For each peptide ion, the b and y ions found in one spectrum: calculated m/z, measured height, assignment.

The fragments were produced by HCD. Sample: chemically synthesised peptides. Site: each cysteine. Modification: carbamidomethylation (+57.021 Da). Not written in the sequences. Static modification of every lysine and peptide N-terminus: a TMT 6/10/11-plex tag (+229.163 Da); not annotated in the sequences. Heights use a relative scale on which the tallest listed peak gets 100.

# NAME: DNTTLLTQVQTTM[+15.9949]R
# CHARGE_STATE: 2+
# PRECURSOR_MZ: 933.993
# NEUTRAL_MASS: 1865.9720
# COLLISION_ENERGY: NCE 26
175.1190:33 <y1>
345.1971:67 <b1>
560.2878:33 <b3>
661.3354:33 <b4>
774.4195:67 <b5>
887.5035:100 <b6>
980.4830:67 <y8>
988.5513:33 <b7>
1215.6782:33 <b9>
//

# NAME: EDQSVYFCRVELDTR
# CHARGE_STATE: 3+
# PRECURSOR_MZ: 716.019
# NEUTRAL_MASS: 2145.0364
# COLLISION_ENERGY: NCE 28
175.1190:3 <y1>
276.1666:100 <y2>
359.2128:1 <b1>
474.2397:5 <b2>
504.2776:1 <y4>
689.3303:2 <b4>
707.8348:2 <b9²⁺>
788.3987:2 <b5>
821.8903:3 <b11²⁺>
836.9092:2 <y13²⁺>
878.4323:1 <b12²⁺>
935.9458:62 <b13²⁺>
951.4621:1 <b6>
//

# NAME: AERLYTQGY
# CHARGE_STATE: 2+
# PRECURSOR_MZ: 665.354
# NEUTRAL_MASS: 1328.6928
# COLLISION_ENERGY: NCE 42
182.0812:100 <y1>
239.1026:33 <y2>
301.2073:67 <b1>
350.2212:7 <b4²⁺>
367.1612:4 <y3>
430.2499:85 <b2>
431.7528:7 <b5²⁺>
468.2089:4 <y4>
482.2767:15 <b6²⁺>
546.3060:11 <b7²⁺>
574.8167:7 <b8²⁺>
586.3510:19 <b3>
699.4351:4 <b4>
862.4984:7 <b5>
900.4574:22 <y7>
963.5461:11 <b6>
1029.5000:7 <y8>
//

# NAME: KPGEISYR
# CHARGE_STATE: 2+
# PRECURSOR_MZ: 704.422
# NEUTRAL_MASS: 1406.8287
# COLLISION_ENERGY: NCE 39
175.1190:71 <y1>
338.1823:9 <y2>
425.2143:9 <y3>
435.7761:32 <b4²⁺>
492.3181:15 <b5²⁺>
535.8342:21 <b6²⁺>
538.2984:42 <y4>
587.4281:100 <b1>
617.3658:10 <b7²⁺>
724.3624:3 <y6>
741.5023:3 <b3>
821.4152:79 <y7>
870.5449:20 <b4>
983.6290:6 <b5>
1070.6610:5 <b6>
//

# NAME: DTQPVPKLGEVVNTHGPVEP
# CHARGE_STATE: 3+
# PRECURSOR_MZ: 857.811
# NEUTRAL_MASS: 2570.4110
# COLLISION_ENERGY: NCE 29
116.0706:10 <y1>
245.1132:20 <y2>
345.1971:50 <b1>
441.2344:30 <y4>
446.2448:20 <b2>
498.2558:20 <y5>
574.3034:100 <b3>
612.8713:40 <b7²⁺>
635.3148:10 <y6>
669.4133:30 <b8²⁺>
671.3562:10 <b4>
762.4453:70 <b10²⁺>
770.4246:70 <b5>
811.9796:50 <b11²⁺>
861.5137:60 <b12²⁺>
918.5352:60 <b13²⁺>
969.0590:80 <b14²⁺>
1037.5885:50 <b15²⁺>
1066.0992:20 <b16²⁺>
//

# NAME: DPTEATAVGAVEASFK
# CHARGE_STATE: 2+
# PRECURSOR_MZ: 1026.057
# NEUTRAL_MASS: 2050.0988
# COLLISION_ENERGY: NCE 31
345.1971:100 <b1>
376.2757:33 <y1>
442.2499:3 <b2>
523.3442:18 <y2>
543.2976:8 <b3>
610.3762:23 <y3>
672.3402:28 <b4>
681.4133:24 <y4>
743.3773:21 <b5>
810.4559:22 <y5>
844.4250:16 <b6>
853.9617:5 <y15²⁺>
909.5243:11 <y6>
915.4621:23 <b7>
980.5614:8 <y7>
1014.5305:33 <b8>
1037.5829:49 <y8>
1071.5520:7 <b9>
1136.6512:16 <y9>
1142.5891:10 <b10>
1207.6884:12 <y10>
1241.6575:8 <b11>
1308.7361:10 <y11>
1370.7001:6 <b12>
1379.7732:8 <y12>
1441.7372:2 <b13>
1706.9163:7 <y15>
//

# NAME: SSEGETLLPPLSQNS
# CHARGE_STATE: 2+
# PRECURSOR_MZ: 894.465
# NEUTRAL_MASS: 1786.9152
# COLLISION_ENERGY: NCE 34
220.0928:4 <y2>
317.2022:2 <b1>
348.1514:2 <y3>
404.2343:1 <b2>
435.1834:2 <y4>
533.2769:5 <b3>
590.2983:2 <b4>
645.3203:8 <y6>
719.3409:10 <b5>
742.3730:100 <y7>
820.3886:29 <b6>
855.4570:2 <y8>
933.4727:61 <b7>
1046.5568:70 <b8>
//

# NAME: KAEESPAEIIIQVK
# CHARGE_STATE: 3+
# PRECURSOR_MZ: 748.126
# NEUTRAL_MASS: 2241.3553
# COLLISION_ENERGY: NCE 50
294.2177:11 <b1²⁺>
329.7362:10 <b2²⁺>
376.2757:100 <y1>
394.2575:47 <b3²⁺>
415.2891:2 <y5²⁺>
458.7788:65 <b4²⁺>
475.3441:51 <y2>
502.2949:71 <b5²⁺>
550.8212:34 <b6²⁺>
586.3398:55 <b7²⁺>
587.4281:41 <b1>
603.4027:34 <y3>
650.8611:36 <b8²⁺>
658.4652:17 <b2>
716.4868:21 <y4>
787.5078:29 <b3>
820.4872:3 <b11²⁺>
884.5165:2 <b12²⁺>
916.5504:38 <b4>
1003.5825:27 <b5>
1100.6353:3 <b6>
1171.6724:11 <b7>
1300.7148:11 <b8>
//